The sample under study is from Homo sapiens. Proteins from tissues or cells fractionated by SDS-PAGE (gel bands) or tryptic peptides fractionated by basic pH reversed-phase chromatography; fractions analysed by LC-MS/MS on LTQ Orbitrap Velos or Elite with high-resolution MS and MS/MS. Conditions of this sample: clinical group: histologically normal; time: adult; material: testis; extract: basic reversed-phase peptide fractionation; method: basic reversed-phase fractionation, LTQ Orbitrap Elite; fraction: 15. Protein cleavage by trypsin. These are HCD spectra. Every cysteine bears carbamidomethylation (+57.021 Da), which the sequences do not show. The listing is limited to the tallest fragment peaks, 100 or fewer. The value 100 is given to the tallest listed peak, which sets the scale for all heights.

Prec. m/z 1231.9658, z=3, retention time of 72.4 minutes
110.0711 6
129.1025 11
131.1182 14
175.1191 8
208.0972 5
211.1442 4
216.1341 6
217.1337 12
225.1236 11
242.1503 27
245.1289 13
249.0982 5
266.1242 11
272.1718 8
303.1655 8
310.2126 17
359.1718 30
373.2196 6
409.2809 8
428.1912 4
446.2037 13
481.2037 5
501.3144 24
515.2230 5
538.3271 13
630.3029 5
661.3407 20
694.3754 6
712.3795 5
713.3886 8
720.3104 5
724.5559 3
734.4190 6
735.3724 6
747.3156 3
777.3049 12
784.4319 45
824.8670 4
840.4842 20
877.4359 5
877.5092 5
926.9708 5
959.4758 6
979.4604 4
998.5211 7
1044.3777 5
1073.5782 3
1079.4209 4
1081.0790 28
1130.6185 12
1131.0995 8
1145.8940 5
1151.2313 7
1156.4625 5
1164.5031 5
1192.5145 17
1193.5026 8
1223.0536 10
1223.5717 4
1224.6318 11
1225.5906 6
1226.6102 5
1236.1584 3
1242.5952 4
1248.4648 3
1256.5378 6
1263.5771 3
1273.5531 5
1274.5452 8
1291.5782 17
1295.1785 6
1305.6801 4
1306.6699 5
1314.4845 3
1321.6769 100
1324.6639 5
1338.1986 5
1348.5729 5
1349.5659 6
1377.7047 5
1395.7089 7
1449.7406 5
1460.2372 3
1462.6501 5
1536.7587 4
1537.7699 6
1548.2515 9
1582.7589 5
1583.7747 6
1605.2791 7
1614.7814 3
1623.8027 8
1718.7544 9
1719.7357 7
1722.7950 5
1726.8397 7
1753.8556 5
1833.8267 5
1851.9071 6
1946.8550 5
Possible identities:
1. LQPFNSSEDSTNLVPLVVESSKPPEVDAPDKTPR via the M+1 peak (0.90)
Elemental formula: C161H258N42O57
Calculated monoisotopic mass: 3691.8581 Da
Intensity explained: 45%
Protein's organism: Homo sapiens
Observed mass: 3692.876 Da (M+1 peak)
Annotated peaks: 175.12 = y1 | 272.17 = y2 | 373.22 = y3 | 501.31 = y4 | 713.39 = y6 | 784.43 = y7 | 998.52 = y9 | 1224.63 = y11 | 1321.68 = y12 | 661.34 = y12++ | 1081.08 = y20++ | 1130.62 = y21++ | 242.15 = b2 | 225.12 = b2-NH3 | 1226.61 = b23-NH3++ | 303.17 = internal SSK | 310.21 = internal LVP | 359.17 = internal PFN | 409.28 = internal VPLV | 446.20 = internal PFNS | 538.33 = internal PLVVE